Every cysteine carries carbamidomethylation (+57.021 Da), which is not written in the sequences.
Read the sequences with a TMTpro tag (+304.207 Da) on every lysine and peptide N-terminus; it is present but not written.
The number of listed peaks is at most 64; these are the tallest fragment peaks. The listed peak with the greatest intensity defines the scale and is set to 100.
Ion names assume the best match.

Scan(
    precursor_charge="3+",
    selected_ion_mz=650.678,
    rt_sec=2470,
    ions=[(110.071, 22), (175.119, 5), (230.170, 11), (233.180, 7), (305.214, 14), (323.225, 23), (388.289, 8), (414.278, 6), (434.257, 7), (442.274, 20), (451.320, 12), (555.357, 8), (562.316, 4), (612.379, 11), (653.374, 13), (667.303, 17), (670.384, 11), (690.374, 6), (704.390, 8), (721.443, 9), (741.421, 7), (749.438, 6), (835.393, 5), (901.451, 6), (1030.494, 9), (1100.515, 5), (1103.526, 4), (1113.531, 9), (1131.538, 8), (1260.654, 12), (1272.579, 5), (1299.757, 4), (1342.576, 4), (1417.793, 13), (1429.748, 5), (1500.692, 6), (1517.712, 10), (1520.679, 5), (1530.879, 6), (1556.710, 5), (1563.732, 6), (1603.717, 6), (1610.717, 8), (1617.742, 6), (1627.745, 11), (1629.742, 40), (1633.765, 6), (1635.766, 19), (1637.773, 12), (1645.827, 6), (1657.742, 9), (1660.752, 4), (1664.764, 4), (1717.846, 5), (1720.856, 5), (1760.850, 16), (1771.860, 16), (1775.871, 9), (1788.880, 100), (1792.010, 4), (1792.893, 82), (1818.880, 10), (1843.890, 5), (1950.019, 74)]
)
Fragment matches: {"451.320": "y1 +K", "1260.654": "y8", "434.257": "b1 +E", "562.316": "b2 +Q", "690.374": "b3 +Q", "1272.579": "b8", "1950.019": "precursor", "305.214": "tag ion"}
Leading candidate: EQQPYEGNINK with a sodium ion in place of a proton (+21.982 Da); the site is not settled
Reliability: uncertain
Neutral mass: 1949.012 Da

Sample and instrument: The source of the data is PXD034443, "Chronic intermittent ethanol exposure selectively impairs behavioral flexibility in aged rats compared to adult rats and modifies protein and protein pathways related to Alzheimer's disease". Taxonomy: Rattus norvegicus. Recorded for this sample: material: hippocampus; time: aged (70 weeks old at start); tmt mix: ethanol gavage and water gavage rats; fraction: 17. The protein sample was treated with trypsin for digestion. Instrument: Q Exactive HF.